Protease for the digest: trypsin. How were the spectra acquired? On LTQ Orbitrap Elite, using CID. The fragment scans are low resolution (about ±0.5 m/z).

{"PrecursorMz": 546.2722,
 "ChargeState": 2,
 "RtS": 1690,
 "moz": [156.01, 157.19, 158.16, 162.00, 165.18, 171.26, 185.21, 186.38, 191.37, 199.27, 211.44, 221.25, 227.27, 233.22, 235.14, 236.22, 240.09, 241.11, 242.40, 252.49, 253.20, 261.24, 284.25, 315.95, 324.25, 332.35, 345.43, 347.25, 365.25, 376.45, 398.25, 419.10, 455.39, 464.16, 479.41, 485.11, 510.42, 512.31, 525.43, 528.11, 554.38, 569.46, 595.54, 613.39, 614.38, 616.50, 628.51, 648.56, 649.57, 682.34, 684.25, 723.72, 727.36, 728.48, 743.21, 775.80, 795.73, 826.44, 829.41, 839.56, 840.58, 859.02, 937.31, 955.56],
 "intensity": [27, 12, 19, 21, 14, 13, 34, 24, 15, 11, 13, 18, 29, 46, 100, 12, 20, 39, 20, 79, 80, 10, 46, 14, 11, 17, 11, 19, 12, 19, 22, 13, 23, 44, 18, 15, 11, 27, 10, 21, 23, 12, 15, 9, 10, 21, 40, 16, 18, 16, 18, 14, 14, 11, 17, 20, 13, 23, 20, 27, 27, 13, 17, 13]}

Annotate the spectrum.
{"y1": 156.01, "y2": 253.20, "y4": 479.41, "y6": 727.36, "b2": 252.49, "b3": 365.25, "b4": 512.31, "b5": 613.39, "b7": 839.56, "b3-H2O": 347.25, "b2-NH3 or y2-H2O": 235.14}

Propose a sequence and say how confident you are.
HNLFTPEPH
Reliability: probable
Lower-ranked matches: nothing close